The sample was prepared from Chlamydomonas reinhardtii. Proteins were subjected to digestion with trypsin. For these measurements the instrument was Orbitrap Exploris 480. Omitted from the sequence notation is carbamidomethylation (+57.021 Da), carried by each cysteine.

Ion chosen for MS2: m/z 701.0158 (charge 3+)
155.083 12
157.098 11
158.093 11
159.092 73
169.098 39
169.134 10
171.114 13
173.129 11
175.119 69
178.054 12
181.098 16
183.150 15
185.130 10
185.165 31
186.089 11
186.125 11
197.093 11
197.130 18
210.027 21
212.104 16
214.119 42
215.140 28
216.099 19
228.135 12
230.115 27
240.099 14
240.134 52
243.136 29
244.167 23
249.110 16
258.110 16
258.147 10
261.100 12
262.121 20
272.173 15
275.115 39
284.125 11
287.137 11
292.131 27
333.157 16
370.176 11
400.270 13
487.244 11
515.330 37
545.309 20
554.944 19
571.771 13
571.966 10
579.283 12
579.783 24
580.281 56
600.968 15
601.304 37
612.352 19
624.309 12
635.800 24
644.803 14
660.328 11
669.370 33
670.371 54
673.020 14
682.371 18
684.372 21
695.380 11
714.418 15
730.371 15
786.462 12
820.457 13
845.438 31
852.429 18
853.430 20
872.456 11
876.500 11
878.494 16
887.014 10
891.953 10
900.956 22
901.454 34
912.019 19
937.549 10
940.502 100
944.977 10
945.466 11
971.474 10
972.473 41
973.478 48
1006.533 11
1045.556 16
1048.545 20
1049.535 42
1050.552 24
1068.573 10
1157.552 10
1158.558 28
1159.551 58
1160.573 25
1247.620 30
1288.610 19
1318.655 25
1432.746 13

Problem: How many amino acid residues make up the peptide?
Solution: Residue count: 20.

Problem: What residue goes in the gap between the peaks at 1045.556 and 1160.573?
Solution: The gap amounts to 115.017; the matching residue is aspartate (D) at residue mass 115.027.

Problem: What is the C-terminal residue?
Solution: Arginine [R].

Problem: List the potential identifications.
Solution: VNSPGGSALASDSIYHELQR
Chance of being right: 99%

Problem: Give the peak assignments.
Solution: y7-H2O = 940.502; y1 = 175.119; b2 = 214.119; y17²⁺ iso1 = 901.454; y6 = 845.438; y10 = 1247.620; y9 = 1160.573; y11 = 1318.655; y17²⁺ = 900.956; y4 = 545.309; int. GSA = 216.099; y16²⁺ = 852.429; y5 = 682.371; int. PGG = 212.104; y8 = 1045.556; y10²⁺ = 624.309; int. PGGSA = 370.176; a2 = 186.125; b2-NH3 = 197.093; y1-NH3 = 158.093; b3-NH3 = 284.125; y17-H2O²⁺ = 891.953

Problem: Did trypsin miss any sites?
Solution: Missed cleavages: none.